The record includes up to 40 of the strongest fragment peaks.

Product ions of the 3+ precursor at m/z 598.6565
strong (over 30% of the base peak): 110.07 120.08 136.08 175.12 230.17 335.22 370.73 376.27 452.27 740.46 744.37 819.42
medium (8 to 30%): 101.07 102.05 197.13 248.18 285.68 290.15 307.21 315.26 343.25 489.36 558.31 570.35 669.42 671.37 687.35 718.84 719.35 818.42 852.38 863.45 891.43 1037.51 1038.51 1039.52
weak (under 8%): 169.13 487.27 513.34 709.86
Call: [TMT6plex]-EQAEGFYAVH[Carbamidomethyl]K[TMT6plex]
ID confidence: probable, 90%
PTMs: a TMT 6/10/11-plex tag on the N-terminus, carbamidomethylation on H10 and a TMT 6/10/11-plex tag on K11; Formula: C76[13C]8H126N18[15N]2O23; Calculated monoisotopic mass: 1792.9514 Da; Error: -2.1 ppm; Bonds covered: 9 of 10; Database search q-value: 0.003; Source protein: Nucleoside diphosphate kinase (ndk, A0A3T1CKB1); Residues: 45-55; Protein's organism: Qipengyuania flava; Stretches of unproven order: E1-Q2
Matched peaks: 101.07 = immonium Q, 102.05 = immonium E, 110.07 = immonium H, 120.08 = immonium F, 136.08 = immonium Y, 230.17 = tag ion, 285.68 = y2++, 335.22 = y3++, 370.73 = y4++, 376.27 = y1, 452.27 = y5++, 487.27 = b2, 558.31 = b3, 570.35 = y2, 669.42 = y3, 687.35 = b4, 740.46 = y4, 744.37 = b5, 863.45 = a6, 891.43 = b6

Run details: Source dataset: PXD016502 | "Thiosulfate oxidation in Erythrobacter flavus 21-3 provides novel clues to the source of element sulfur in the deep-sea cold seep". The sample was prepared from Qipengyuania flava. Conditions of this sample: strain: 21-3; genome: CP032228; material: cells; genotype: wild type; medium: 2216E marine broth in artificial seawater. Digested with trypsin. Run on Q Exactive Plus, fragmented with HCD.